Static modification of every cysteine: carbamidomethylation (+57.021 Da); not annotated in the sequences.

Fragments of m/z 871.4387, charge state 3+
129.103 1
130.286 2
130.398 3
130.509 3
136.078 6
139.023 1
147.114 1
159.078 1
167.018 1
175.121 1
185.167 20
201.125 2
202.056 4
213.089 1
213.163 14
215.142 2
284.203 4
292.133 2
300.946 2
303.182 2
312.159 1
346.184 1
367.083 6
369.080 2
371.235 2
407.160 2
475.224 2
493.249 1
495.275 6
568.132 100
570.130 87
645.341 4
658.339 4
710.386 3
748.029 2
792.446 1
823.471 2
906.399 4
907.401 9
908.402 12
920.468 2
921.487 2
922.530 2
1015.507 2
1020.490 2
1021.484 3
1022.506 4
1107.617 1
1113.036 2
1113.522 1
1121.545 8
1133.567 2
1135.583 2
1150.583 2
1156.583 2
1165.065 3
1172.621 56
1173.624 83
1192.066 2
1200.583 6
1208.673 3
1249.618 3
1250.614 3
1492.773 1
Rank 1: IVASPDFNFELDESKYVYPNHK - good, 90%
Elemental formula: C121H174N28O37
Precursor mass error: +13.3 ppm
Explained intensity: 16%
Bonds covered: 11 of 21
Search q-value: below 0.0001
Precursor neutral mass: 2611.294 Da
Order not shown by the fragments: I1-V2, P5-D6, F7-E10, L11-E13, S14-K15, Y16-V17, P19-N20
Fragment annotation: y1-H2O at 129.103 | imm(Y) at 136.078 | y1 at 147.114 | a2 at 185.167 | b2 at 213.163 | b3 at 284.203 | b4 at 371.235 | y4 at 495.275 | y5 at 658.339 | y7 at 920.468 | y16(2+) at 1015.507 | y18-NH3(2+) at 1113.036 | y18(2+) at 1121.545 | y9 at 1135.583 | b20(2+) at 1165.065 | y20-NH3(2+) at 1192.066 | y20(2+) at 1200.583 | y12 at 1492.773

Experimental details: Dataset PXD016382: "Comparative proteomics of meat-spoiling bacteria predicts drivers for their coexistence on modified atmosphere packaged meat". Peptides were generated by digestion with trypsin. Instrument used: Q Exactive HF-X. Fragmentation used: HCD.